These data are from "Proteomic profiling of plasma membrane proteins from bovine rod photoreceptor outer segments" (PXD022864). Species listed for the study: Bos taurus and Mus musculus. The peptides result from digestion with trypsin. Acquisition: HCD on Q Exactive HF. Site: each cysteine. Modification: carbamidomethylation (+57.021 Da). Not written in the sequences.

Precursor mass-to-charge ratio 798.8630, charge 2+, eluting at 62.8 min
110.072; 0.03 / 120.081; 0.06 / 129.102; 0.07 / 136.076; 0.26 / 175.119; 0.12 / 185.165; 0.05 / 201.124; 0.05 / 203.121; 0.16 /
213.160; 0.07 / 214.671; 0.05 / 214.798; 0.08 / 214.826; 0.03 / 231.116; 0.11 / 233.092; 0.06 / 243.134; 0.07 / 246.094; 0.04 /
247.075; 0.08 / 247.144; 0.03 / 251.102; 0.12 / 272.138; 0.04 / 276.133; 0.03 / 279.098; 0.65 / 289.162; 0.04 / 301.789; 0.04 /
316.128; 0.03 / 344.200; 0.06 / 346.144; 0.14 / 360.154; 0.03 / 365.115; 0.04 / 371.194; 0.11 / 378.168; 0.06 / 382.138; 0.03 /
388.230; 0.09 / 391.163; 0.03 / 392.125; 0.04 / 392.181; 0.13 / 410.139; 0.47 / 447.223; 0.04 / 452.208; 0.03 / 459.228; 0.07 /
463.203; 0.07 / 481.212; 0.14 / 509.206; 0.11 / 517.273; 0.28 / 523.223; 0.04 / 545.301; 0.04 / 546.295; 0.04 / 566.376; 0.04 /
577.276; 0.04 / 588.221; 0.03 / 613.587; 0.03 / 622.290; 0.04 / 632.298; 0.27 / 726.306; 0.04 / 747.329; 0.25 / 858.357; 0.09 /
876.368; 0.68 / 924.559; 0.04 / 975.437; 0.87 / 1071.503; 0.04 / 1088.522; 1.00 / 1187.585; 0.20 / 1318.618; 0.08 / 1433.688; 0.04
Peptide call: YDMVLVEDDEVNR (almost certain)
Modified residues: none | Calculated mass: 1595.7137 Da | Mass error: -1.4 ppm | Share of listed intensity explained: 80% | Bond coverage: 11 of 12 | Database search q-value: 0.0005 | Observed mass: 1595.711 Da
Peak identities: 1088.522 (y(9)), 975.437 (y(8)), 876.368 (y(7)), 279.098 (b(2)), 410.139 (b(3)), 517.273 (y(4)), 632.298 (y(5)), 136.076 (Imm-Y), 747.329 (y(6)), 1187.585 (y(10)), 203.121 (internal MV-CO), 346.144 (internal DMV), 481.212 (a(4)), 251.102 (a(2)), 175.119 (y(1)), 231.116 (internal MV), 509.206 (b(4)), 388.230 (y(3)), 858.357 (y(7)-H2O), 247.075 (internal DM), 1318.618 (y(11)), 213.160 (internal VL), 459.228 (internal DMVL), 344.200 (internal MVL), 185.165 (internal VL-CO), 272.138 (y(2)-NH3), 289.162 (y(2)), 622.290 (b(5)), 1071.503 (y(9)-NH3), 392.125 (b(3)-H2O)